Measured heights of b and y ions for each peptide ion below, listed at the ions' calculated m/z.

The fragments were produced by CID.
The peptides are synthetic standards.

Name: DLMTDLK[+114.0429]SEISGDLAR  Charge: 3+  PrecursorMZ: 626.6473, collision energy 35
```
760.351: I = 100 (b13²⁺)
618.321: I = 99 (y6)
825.412: I = 77 (y14²⁺)
531.289: I = 59 (y5)
674.327: I = 39 (b11²⁺)
359.240: I = 37 (y3)
816.893: I = 33 (b14²⁺)
574.269: I = 30 (b9²⁺)
595.312: I = 25 (y10²⁺)
852.411: I = 23 (b15²⁺)
474.267: I = 22 (y4)
709.368: I = 22 (y12²⁺)
246.156: I = 20 (y2)
731.405: I = 20 (y7)
689.317: I = 19 (b6)
461.206: I = 16 (b4)
229.118: I = 13 (b2)
360.159: I = 13 (b3)
651.854: I = 12 (y11²⁺)
1147.530: I = 12 (b9)
931.455: I = 10 (b7)
860.447: I = 9 (y8)
576.233: I = 8 (b5)
366.206: I = 7 (y7²⁺)
466.231: I = 7 (b7²⁺)
702.837: I = 6 (b12²⁺)
309.664: I = 4 (y6²⁺)
947.479: I = 4 (y9)
1018.487: I = 3 (b8)
430.727: I = 2 (y8²⁺)
881.954: I = 2 (y15²⁺)
630.811: I = 1 (b10²⁺)
1260.614: I = 1 (b10)
```

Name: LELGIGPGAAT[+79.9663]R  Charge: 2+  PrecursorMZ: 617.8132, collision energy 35
```
709.303: I = 100 (y7)
496.750: I = 67 (y10²⁺)
652.281: I = 40 (y6)
526.324: I = 38 (b5)
879.408: I = 30 (y9)
498.207: I = 26 (y4)
555.229: I = 24 (y5)
583.345: I = 21 (b6)
413.239: I = 20 (b4)
243.134: I = 18 (b2)
992.492: I = 15 (y10)
356.218: I = 14 (b3)
822.387: I = 11 (y8)
561.271: I = 10 (y11²⁺)
808.456: I = 5 (b9)
427.170: I = 4 (y3)
355.155: I = 2 (y7²⁺)
411.697: I = 2 (y8²⁺)
440.208: I = 2 (y9²⁺)
680.398: I = 2 (b7)
737.419: I = 2 (b8)
```

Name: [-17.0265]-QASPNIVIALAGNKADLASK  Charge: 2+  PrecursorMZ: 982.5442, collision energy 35
```
594.288: I = 100 (b6)
1158.648: I = 75 (y12)
1271.732: I = 70 (y13)
903.489: I = 55 (y9)
1370.800: I = 46 (y14)
693.357: I = 42 (b7)
877.478: I = 39 (b9)
1087.611: I = 37 (y11)
974.527: I = 32 (y10)
806.441: I = 27 (b8)
1546.822: I = 22 (b16)
847.994: I = 19 (y17²⁺)
481.204: I = 15 (b5)
418.266: I = 14 (y4)
846.468: I = 10 (y8)
891.510: I = 10 (y18²⁺)
685.904: I = 9 (y14²⁺)
604.330: I = 7 (y6)
732.425: I = 7 (y7)
1061.599: I = 7 (b11)
533.293: I = 6 (y5)
742.446: I = 6 (y15²⁺)
990.562: I = 6 (b10)
1431.795: I = 5 (b15)
636.370: I = 4 (y13²⁺)
305.182: I = 3 (y3)
1483.884: I = 3 (y15)
1659.906: I = 3 (b17)
367.161: I = 2 (b4)
579.828: I = 2 (y12²⁺)
773.915: I = 2 (b16²⁺)
909.491: I = 2 (b19²⁺)
927.028: I = 2 (y19²⁺)
1118.620: I = 2 (b12)
1730.944: I = 2 (b18)
544.309: I = 1 (y11²⁺)
830.457: I = 1 (b17²⁺)
1817.976: I = 1 (b19)
```

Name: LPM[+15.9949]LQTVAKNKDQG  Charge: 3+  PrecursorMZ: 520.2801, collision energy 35
```
499.789: I = 100 (b9²⁺)
723.375: I = 58 (y13²⁺)
620.858: I = 46 (b11²⁺)
674.848: I = 42 (y12²⁺)
601.330: I = 31 (y11²⁺)
471.264: I = 23 (b4)
447.220: I = 12 (y4)
561.263: I = 12 (y5)
678.371: I = 12 (b12²⁺)
760.395: I = 12 (y7)
544.788: I = 8 (y10²⁺)
599.322: I = 8 (b5)
689.358: I = 8 (y6)
700.370: I = 8 (b6)
380.701: I = 4 (y7²⁺)
480.759: I = 4 (y9²⁺)
```

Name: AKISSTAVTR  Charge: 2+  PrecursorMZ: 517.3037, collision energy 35
```
834.468: I = 100 (y8)
721.384: I = 72 (y7)
200.139: I = 29 (b2)
313.223: I = 22 (b3)
634.352: I = 18 (y6)
547.320: I = 11 (y5)
446.272: I = 10 (y4)
400.255: I = 7 (b4)
481.785: I = 7 (y9²⁺)
487.287: I = 7 (b5)
276.167: I = 6 (y2)
375.235: I = 5 (y3)
758.441: I = 3 (b8)
244.147: I = 2 (b5²⁺)
659.372: I = 2 (b7)
430.248: I = 1 (b9²⁺)
```

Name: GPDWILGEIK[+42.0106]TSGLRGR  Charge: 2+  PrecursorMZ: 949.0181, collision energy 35
```
814.468: I = 100 (y14²⁺)
871.981: I = 43 (y15²⁺)
1029.616: I = 10 (y9)
916.532: I = 6 (y8)
664.886: I = 5 (y12²⁺)
721.428: I = 5 (y13²⁺)
515.312: I = 4 (y9²⁺)
608.344: I = 4 (y11²⁺)
746.427: I = 4 (y7)
868.420: I = 4 (b8)
920.507: I = 4 (y16²⁺)
1215.680: I = 4 (y11)
456.188: I = 3 (b4)
569.272: I = 3 (b5)
645.379: I = 3 (y6)
682.356: I = 3 (b6)
1328.765: I = 3 (y12)
833.452: I = 2 (b15²⁺)
981.504: I = 2 (b9)
1151.609: I = 2 (b10)
1665.896: I = 2 (b15)
558.347: I = 1 (y5)
739.377: I = 1 (b7)
755.401: I = 1 (b14²⁺)
1158.659: I = 1 (y10)
1722.917: I = 1 (b16)
```

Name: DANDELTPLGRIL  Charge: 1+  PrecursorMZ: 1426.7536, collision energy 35
```
1311.727: I = 100 (y12)
1011.620: I = 77 (y9)
882.577: I = 15 (y8)
1182.575: I = 15 (b11)
1295.659: I = 8 (b12)
668.445: I = 5 (y6)
1126.647: I = 4 (y10)
1240.690: I = 4 (y11)
769.493: I = 3 (y7)
```